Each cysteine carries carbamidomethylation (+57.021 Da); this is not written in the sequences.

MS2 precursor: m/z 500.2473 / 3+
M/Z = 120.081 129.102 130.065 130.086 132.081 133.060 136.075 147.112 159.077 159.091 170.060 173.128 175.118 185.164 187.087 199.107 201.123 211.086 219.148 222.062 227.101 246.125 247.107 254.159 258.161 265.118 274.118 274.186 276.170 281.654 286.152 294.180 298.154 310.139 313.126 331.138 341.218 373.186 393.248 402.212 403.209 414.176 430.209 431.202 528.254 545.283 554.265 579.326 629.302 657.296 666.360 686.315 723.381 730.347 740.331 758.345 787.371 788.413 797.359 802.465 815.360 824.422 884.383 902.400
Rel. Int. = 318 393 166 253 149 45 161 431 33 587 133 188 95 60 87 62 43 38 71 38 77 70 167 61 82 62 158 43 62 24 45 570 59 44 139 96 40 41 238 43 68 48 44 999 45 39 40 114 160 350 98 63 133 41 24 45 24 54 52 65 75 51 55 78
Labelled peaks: 147.11 is y1 +K, 294.18 is y2 +F, 393.25 is y3 +V, 579.33 is y4 +W, 666.36 is y5 +S, 723.38 is y6 +G, 824.42 is y7 +T, 129.10 is y1-H2O, 130.09 is y1-NH3, 276.17 is y2-H2O, 281.65 is y4-NH3²⁺, 431.20 is b3-H2O, 528.25 is b4-H2O, 657.30 is b5-H2O, 758.35 is b6-H2O, 815.36 is b7-H2O, 902.40 is b8-H2O, 265.12 is a2, 159.08 is internal TG, 199.11 is internal PE-CO, 227.10 is internal PE, 246.13 is internal SW-CO, 254.16 is internal RP, 258.16 is internal WV-CO, 274.12 is internal SW, 286.15 is internal WV, 313.13 is internal GSW-H2O, 331.14 is internal GSW, 373.19 is internal SWV, 430.21 is internal GSWV, 120.08 is Imm-F, 136.08 is Imm-Y, 159.09 is Imm-W
Candidates:
1. EYRPETGSWVFK - 99%
Error: -3.4 ppm
Intensity explained: 73%
Backbone bonds with an ion: 7 of 11
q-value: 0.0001
Protein's organism: Mus musculus
Residues the ladder does not order: E1-E5

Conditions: The sample under study is from Mus musculus. Recorded for this sample: material: male germ cells; fraction: fraction 3. For digestion, trypsin was used. Measured on Q Exactive HF (HCD).